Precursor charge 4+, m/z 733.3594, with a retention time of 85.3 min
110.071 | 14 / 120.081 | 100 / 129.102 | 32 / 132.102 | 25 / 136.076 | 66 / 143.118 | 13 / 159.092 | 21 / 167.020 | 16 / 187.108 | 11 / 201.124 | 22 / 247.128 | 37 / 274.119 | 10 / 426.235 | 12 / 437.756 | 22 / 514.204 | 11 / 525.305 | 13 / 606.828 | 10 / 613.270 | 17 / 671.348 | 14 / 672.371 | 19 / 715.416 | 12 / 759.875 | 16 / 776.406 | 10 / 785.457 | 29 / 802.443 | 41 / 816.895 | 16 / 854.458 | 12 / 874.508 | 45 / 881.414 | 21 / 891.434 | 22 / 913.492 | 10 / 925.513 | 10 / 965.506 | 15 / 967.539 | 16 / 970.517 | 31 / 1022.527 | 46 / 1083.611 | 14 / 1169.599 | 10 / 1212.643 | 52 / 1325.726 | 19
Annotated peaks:
ion	m/z
F immonium	120.081
Y immonium	136.076
y(9)	1022.527
y(7)	802.443
y(2)	247.128
y(1)	132.102
int. IS	201.124
b(14)(2+)	881.414
W immonium	159.092
b(5)	613.270
b(12)(2+)	759.875
b(8)	967.539
b(13)(2+)	816.895
y(8)	965.506
H immonium	110.071
y(6)	715.416
b(7)	854.458
b(4)	514.204
int. SW	274.119
y(10)	1169.599
Best hit: NDHFVKLISWYDNEFGYSNRVVDL
How sure: firm, 99%
Elemental formula: C135H192N34O40
Precursor mass error: +1.7 ppm
Share of listed intensity explained: 57%
Bonds covered: 13 of 23
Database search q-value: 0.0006
Source protein: Glyceraldehyde-3-phosphate dehydrogenase (GAPDH, P04406)
Species: Homo sapiens
Precursor neutral mass: 2929.408 Da

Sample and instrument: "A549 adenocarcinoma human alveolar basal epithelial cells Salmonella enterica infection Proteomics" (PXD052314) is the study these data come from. Species listed for the study: Escherichia coli and Homo sapiens. Recorded for this sample: strain: A549; material: cells. No digest: the peptides were measured without adding a protease. Fragmentation: HCD; instrument: Orbitrap Exploris 480.